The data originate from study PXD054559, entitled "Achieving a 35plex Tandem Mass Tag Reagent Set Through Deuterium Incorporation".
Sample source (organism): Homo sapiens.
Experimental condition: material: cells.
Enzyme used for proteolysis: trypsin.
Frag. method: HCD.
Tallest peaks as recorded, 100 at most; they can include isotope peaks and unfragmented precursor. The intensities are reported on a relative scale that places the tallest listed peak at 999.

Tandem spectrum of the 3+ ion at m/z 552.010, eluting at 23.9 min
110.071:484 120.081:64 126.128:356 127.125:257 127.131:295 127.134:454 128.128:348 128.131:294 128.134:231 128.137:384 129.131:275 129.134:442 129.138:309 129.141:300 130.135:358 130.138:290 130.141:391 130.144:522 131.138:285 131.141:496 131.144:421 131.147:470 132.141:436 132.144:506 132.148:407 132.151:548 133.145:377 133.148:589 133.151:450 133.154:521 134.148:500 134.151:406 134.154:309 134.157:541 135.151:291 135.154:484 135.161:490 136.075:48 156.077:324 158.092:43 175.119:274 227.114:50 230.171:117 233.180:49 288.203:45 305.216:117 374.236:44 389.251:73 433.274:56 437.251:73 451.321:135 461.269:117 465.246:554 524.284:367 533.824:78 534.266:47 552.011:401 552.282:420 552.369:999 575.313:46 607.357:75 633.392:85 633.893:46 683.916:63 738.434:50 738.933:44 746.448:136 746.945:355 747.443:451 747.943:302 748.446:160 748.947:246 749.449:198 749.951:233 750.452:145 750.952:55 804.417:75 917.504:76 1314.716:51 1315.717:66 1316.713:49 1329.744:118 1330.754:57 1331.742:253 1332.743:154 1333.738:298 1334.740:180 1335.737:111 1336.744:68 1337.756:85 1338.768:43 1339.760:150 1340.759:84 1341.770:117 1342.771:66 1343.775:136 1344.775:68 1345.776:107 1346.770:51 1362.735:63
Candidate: (+304.21)-K(+304.21)LTQGETLR - 90%
Modified residues: a TMTpro tag on the N-terminus and a TMTpro tag on K1
Matched intensity: 63%
Bonds covered: 6 of 8
Protein: Delta(24)-sterol reductase (DHCR24, Q15392)
Location: 367-375
Organism: Homo sapiens
Neutral mass: 1653.008 Da
Residues the ladder does not order: T3-Q4, G5-E6
Matched peaks:
133.148 tag reporter
132.151 tag reporter
134.157 tag reporter
130.144 tag reporter
133.154 tag reporter
132.144 tag reporter
134.148 tag reporter
131.141 tag reporter
135.161 tag reporter
135.154 tag reporter
131.147 tag reporter
127.134 tag reporter
133.151 tag reporter
129.134 tag reporter
132.141 tag reporter
131.144 tag reporter
132.148 tag reporter
134.151 tag reporter
552.011 precursor^3
130.141 tag reporter
128.137 tag reporter
133.145 tag reporter
130.135 tag reporter
126.128 tag reporter
128.128 tag reporter
134.154 tag reporter
129.138 tag reporter
129.141 tag reporter
127.131 tag reporter
128.131 tag reporter
135.151 tag reporter
130.138 tag reporter
131.138 tag reporter
129.131 tag reporter
175.119 y1
127.125 tag reporter
128.134 tag reporter
305.216 intact tag
633.392 b6^2
917.504 y8
804.417 y7
389.251 y3
683.916 b7^2
633.893 b6^2+i
575.313 y5
288.203 y2
158.092 y1-17